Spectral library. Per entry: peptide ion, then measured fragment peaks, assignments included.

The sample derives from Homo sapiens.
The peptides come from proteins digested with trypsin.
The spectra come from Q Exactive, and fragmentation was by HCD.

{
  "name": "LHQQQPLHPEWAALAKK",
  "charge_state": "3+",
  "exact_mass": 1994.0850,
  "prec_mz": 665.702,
  "masses": [110.071, 129.102, 130.086, 147.113, 166.061, 200.139, 223.155, 227.102, 234.124, 251.150, 257.124, 275.208, 346.245, 379.208, 491.764, 507.296, 555.256, 575.822, 628.007, 635.325, 668.340, 680.890, 712.344, 715.352, 732.378, 733.372, 736.408, 739.375, 768.888, 787.481, 800.436, 845.461, 863.971, 864.466, 872.977, 916.524, 982.521, 1013.577, 1150.635, 1360.774],
  "heights": [743, 823, 162, 262, 313, 151, 260, 78, 298, 999, 106, 167, 94, 209, 81, 182, 117, 100, 367, 246, 92, 150, 104, 95, 144, 158, 119, 86, 301, 173, 131, 187, 173, 451, 156, 86, 131, 706, 106, 164],
  "ion": ["imm(H)", "y1-H2O", "y1-NH3", "y1", "", "internal AK", "a2", "internal PE", "", "b2", "internal QQ", "y2", "y3", "b3", "b8^2", "y9^2", "internal PEWAA", "y10^2", "y16^3", "b5", "internal PEWAAL", "y12^2", "", "b6-NH3", "b6", "b12^2", "y13-NH3^2", "", "b13^2", "y7", "y14-NH3^2", "b7", "y15-H2O^2", "y15-NH3^2", "y15^2", "y8", "b8", "y9", "y10", "y12"]
}
Assignment confidence: secure, 99%

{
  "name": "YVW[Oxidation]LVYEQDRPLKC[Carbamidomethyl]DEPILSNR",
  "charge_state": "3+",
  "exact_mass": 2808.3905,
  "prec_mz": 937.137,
  "masses": [118.555, 120.081, 129.102, 136.075, 175.086, 175.119, 235.144, 263.139, 270.160, 288.170, 298.155, 302.149, 316.165, 397.223, 415.233, 445.243, 465.212, 578.296, 699.413, 799.425, 828.456, 843.754, 849.755, 856.938, 912.461, 920.965, 931.454, 985.488, 1058.507, 1067.020, 1103.509, 1108.047, 1116.554, 1173.095, 1214.570, 1265.128, 1274.135, 1305.584, 1404.656, 1441.737],
  "heights": [39, 42, 87, 333, 202, 44, 459, 174, 100, 81, 142, 49, 68, 72, 67, 43, 249, 136, 154, 272, 215, 481, 40, 70, 50, 149, 43, 228, 68, 999, 78, 74, 864, 443, 71, 221, 443, 42, 40, 44],
  "ion": ["", "", "", "imm(Y)", "", "y1", "a2", "b2", "", "internal W[Oxidation]L-CO", "", "internal VW[Oxidation]", "internal W[Oxidation]L", "", "internal VW[Oxidation]L", "", "b3", "b4", "y6", "y13^2", "y7", "", "y20^3", "y14^2", "y15-NH3^2", "y15^2", "precursor-NH3^3", "y16^2", "y17-NH3^2", "y17^2", "y9", "y18-NH3^2", "y18^2", "y19^2", "y10-NH3", "y20-H2O^2", "y20^2", "", "", "y12"]
}
Assignment confidence: probable, 90%

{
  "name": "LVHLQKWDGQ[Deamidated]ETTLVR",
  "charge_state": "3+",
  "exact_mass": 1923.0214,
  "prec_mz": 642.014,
  "masses": [110.071, 120.081, 129.102, 147.113, 155.118, 159.091, 175.119, 185.165, 219.116, 223.155, 237.135, 240.135, 242.150, 247.111, 251.150, 333.196, 346.179, 350.218, 404.708, 488.318, 510.784, 565.292, 571.296, 589.366, 591.360, 610.333, 667.339, 718.407, 722.860, 787.913, 808.412, 809.439, 847.444, 856.439, 904.471, 938.481, 1019.498, 1037.550, 1146.603, 1205.579],
  "heights": [465, 161, 351, 143, 141, 304, 205, 364, 646, 133, 94, 103, 103, 245, 208, 94, 238, 397, 357, 132, 135, 156, 558, 243, 102, 103, 123, 256, 115, 171, 86, 244, 125, 334, 999, 402, 671, 619, 100, 249],
  "ion": ["imm(H)", "", "", "", "", "imm(W)", "y1", "a2", "", "internal HL-CO", "internal VH", "", "internal LQ", "", "internal HL", "", "", "b3", "", "y4", "b8^2", "", "y14^3", "y5", "b5", "", "y11^2", "y6", "y12-NH3^2", "y13^2", "", "", "y7", "y14^2", "y8", "", "y9", "", "", "y10"]
}
Assignment confidence: secure, 98%

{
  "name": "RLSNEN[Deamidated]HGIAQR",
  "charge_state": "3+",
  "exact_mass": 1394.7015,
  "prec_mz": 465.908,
  "masses": [102.055, 110.071, 112.087, 120.081, 126.055, 129.102, 147.112, 156.076, 169.133, 171.112, 175.119, 197.128, 225.098, 303.879, 314.674, 341.192, 357.187, 374.213, 403.698, 412.703, 417.696, 426.701, 446.207, 454.232, 455.211, 459.903, 471.266, 487.298, 544.319, 572.314, 600.308, 617.334, 618.320, 643.349, 669.328, 681.377, 698.312, 705.386, 715.334, 796.400],
  "heights": [57, 619, 53, 51, 73, 185, 68, 100, 55, 50, 148, 132, 68, 115, 50, 258, 60, 205, 229, 166, 124, 198, 70, 61, 108, 249, 154, 149, 999, 133, 188, 53, 50, 54, 88, 126, 53, 107, 467, 45],
  "ion": ["imm(E)", "imm(H)", "imm(R-NH3)", "", "", "", "", "", "", "internal GI", "y1", "", "", "", "", "y6^2", "y3-NH3", "y3", "", "", "b7-H2O^2", "b7^2", "b8-H2O^2", "", "b8^2", "precursor-H2O^3", "b4", "y4", "y5", "a5", "b5", "", "", "", "", "y6", "b6-NH3", "", "b6", "y7"]
}
Assignment confidence: secure, 99%

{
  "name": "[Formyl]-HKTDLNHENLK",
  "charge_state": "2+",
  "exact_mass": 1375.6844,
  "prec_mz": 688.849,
  "masses": [110.071, 129.102, 130.086, 138.066, 147.113, 166.061, 260.196, 266.161, 276.145, 294.156, 374.239, 377.194, 395.203, 492.218, 493.226, 503.281, 510.230, 550.248, 559.253, 592.793, 606.322, 606.786, 615.795, 640.340, 670.837, 671.330, 674.849, 679.842, 737.356, 754.380, 824.351, 867.466, 937.437, 982.492, 1003.456, 1065.529, 1066.515, 1083.540, 1117.501, 1211.636],
  "heights": [437, 487, 70, 73, 155, 331, 94, 177, 561, 249, 202, 71, 83, 115, 119, 120, 102, 323, 180, 80, 100, 163, 111, 168, 163, 270, 125, 999, 91, 146, 95, 227, 105, 259, 79, 111, 148, 675, 73, 116],
  "ion": ["imm(H)", "y1-H2O", "y1-NH3", "a1", "y1", "b1", "y2", "a2", "b2-H2O", "b2", "y3", "b3-H2O", "b3", "b4-H2O", "b8-H2O^2", "y4", "b4", "b9-H2O^2", "b9^2", "", "y10^2", "b10-H2O^2", "b10^2", "y5", "", "", "", "precursor-H2O^2", "b6", "y6", "", "y7", "", "y8", "b8", "y9-H2O", "y9-NH3", "y9", "b9", "y10"]
}
Assignment confidence: probable, 85%